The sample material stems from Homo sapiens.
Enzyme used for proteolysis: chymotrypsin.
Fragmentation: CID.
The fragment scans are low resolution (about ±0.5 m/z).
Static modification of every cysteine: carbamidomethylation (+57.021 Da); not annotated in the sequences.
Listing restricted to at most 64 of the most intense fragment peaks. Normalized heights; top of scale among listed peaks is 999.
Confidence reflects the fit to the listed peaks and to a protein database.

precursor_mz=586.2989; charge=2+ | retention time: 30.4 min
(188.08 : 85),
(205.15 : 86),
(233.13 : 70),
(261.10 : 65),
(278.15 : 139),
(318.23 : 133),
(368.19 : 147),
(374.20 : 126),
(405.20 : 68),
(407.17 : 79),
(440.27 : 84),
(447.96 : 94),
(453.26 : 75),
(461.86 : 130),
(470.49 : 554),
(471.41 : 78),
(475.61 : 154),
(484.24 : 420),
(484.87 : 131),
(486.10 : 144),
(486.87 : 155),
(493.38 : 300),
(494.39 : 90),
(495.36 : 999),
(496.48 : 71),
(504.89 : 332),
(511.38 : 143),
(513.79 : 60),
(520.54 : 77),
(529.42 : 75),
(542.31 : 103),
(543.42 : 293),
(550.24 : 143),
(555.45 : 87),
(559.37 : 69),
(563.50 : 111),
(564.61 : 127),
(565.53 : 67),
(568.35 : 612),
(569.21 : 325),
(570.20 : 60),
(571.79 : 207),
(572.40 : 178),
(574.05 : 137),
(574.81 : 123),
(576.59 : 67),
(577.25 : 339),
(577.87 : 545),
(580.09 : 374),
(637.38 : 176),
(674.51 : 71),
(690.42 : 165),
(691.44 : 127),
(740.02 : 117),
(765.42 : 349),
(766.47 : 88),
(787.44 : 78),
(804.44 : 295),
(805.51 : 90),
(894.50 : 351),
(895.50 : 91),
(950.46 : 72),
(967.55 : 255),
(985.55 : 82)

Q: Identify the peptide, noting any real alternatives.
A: YNEKRIYW
Certainty: very strong, 99%

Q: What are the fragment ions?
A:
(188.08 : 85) [unassigned],
(205.15 : 86) [y1],
(233.13 : 70) [unassigned],
(261.10 : 65) [b2-NH3],
(278.15 : 139) [b2],
(318.23 : 133) [unassigned],
(368.19 : 147) [y2],
(374.20 : 126) [unassigned],
(405.20 : 68) [unassigned],
(407.17 : 79) [b3],
(440.27 : 84) [unassigned],
(447.96 : 94) [y6(2+)],
(453.26 : 75) [unassigned],
(461.86 : 130) [unassigned],
(470.49 : 554) [unassigned],
(471.41 : 78) [unassigned],
(475.61 : 154) [unassigned],
(484.24 : 420) [b7(2+)],
(484.87 : 131) [unassigned],
(486.10 : 144) [unassigned],
(486.87 : 155) [unassigned],
(493.38 : 300) [unassigned],
(494.39 : 90) [unassigned],
(495.36 : 999) [unassigned],
(496.48 : 71) [unassigned],
(504.89 : 332) [y7(2+)],
(511.38 : 143) [unassigned],
(513.79 : 60) [unassigned],
(520.54 : 77) [unassigned],
(529.42 : 75) [unassigned],
(542.31 : 103) [unassigned],
(543.42 : 293) [unassigned],
(550.24 : 143) [unassigned],
(555.45 : 87) [unassigned],
(559.37 : 69) [unassigned],
(563.50 : 111) [unassigned],
(564.61 : 127) [unassigned],
(565.53 : 67) [unassigned],
(568.35 : 612) [unassigned],
(569.21 : 325) [unassigned],
(570.20 : 60) [unassigned],
(571.79 : 207) [unassigned],
(572.40 : 178) [unassigned],
(574.05 : 137) [unassigned],
(574.81 : 123) [unassigned],
(576.59 : 67) [unassigned],
(577.25 : 339) [precursor-H2O(2+)],
(577.87 : 545) [unassigned],
(580.09 : 374) [unassigned],
(637.38 : 176) [y4],
(674.51 : 71) [unassigned],
(690.42 : 165) [unassigned],
(691.44 : 127) [unassigned],
(740.02 : 117) [unassigned],
(765.42 : 349) [y5],
(766.47 : 88) [y5+i],
(787.44 : 78) [b6-NH3],
(804.44 : 295) [b6],
(805.51 : 90) [b6+i],
(894.50 : 351) [y6],
(895.50 : 91) [y6+i],
(950.46 : 72) [b7-NH3],
(967.55 : 255) [b7],
(985.55 : 82) [unassigned]

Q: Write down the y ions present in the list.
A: y1, y2, y4, y5, y6 and y7.